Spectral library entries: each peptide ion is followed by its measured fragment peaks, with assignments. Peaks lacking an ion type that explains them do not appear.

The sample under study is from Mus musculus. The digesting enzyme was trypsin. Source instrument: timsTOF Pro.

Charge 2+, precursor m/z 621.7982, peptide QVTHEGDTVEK
[
375.163 = 0.154 <b7-H2O(2+)>
476.269 = 0.237 <y4>
508.230 = 0.406 <y9(2+)>
577.274 = 0.173 <b5-H2O>
578.259 = 0.363 <b5-NH3>
591.289 = 0.182 <y5>
612.794 = 0.339 <precursor-H2O(2+)>
613.293 = 1.000 <precursor-NH3(2+)>
648.320 = 0.294 <y6>
749.315 = 0.730 <b7-H2O>
777.361 = 0.876 <y7>
850.357 = 0.220 <b8-H2O>
896.404 = 0.157 <y8-H2O>
914.411 = 0.615 <y8>
950.427 = 0.611 <b9-NH3>
1015.469 = 0.479 <y9>
1079.476 = 0.331 <b10-NH3>
]
Certainty: near certain